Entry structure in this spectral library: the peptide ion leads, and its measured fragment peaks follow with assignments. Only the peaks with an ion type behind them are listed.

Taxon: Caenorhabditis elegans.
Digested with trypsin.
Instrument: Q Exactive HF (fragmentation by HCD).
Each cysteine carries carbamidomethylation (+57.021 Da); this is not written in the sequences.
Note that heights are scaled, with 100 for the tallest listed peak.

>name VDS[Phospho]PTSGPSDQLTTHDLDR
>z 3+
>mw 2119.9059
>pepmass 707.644
#m/z	INTENSITY (%)	Annotation
167.082	24	int PS-H2O
175.119	76	y1
185.092	18	int PS
187.108	17	a2
215.103	32	b2
224.103	31	int SGP-H2O
242.113	8	int SGP
244.093	7	int DQ
284.124	27	b3-H3PO4
290.146	7	y2
300.120	7	int PSD
328.162	31	y5^2+
378.688	18	y6^2+
382.100	39	b3
403.230	36	y3
428.175	9	int PSDQ
429.209	10	y7^2+
485.749	8	y8^2+
518.258	46	y4
540.775	9	y9-H2O^2+
541.268	29	y9-NH3^2+
562.190	7	b5-H2O
580.610	10	y16^3+
655.315	71	y5
699.336	67	y12^2+
727.847	80	y13^2+
756.361	66	y6
771.363	80	y14^2+
813.378	9	y15-NH3^2+
821.888	25	y15^2+
857.412	100	y7
870.421	39	y16^2+
904.928	7	y17-H3PO4^2+
962.430	7	y18-H3PO4^2+
970.500	35	y8
1098.554	27	y9
Assignment confidence: confident, 99%

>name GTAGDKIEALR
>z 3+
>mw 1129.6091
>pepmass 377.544
#m/z	INTENSITY (%)	Annotation
84.044	6	imm(E-H2O)
84.081	40	imm(K-NH3)
86.097	100	imm(L/I)
88.040	6	imm(D)
101.071	7	int AG-CO
102.055	4	imm(E)
112.087	3	imm(R-NH3)
129.066	4	int AG
131.081	65	a2
141.066	26	b2-H2O
158.092	4	y1-NH3
159.076	41	b2
175.119	45	y1
244.129	11	int DK
359.241	27	y3
365.234	23	y6^2+
371.539	4	parent-H2O^3+
372.186	6	int AGDK
442.253	5	y8-H2O^2+
451.260	29	y8^2+
486.778	51	y9^2+
488.282	66	y4
601.367	58	y5
Assignment confidence: confident, 99%

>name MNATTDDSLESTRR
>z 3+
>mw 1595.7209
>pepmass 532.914
#m/z	INTENSITY (%)	Annotation
158.092	24	y1-NH3
175.119	67	y1
229.063	48	b2-NH3
246.090	31	b2
424.731	82	y7^2+
482.247	55	y8^2+
539.757	21	y9^2+
590.284	66	y10^2+
640.805	75	y11^2+
676.322	100	y12^2+
733.347	56	y13^2+
Assignment confidence: confident, 99%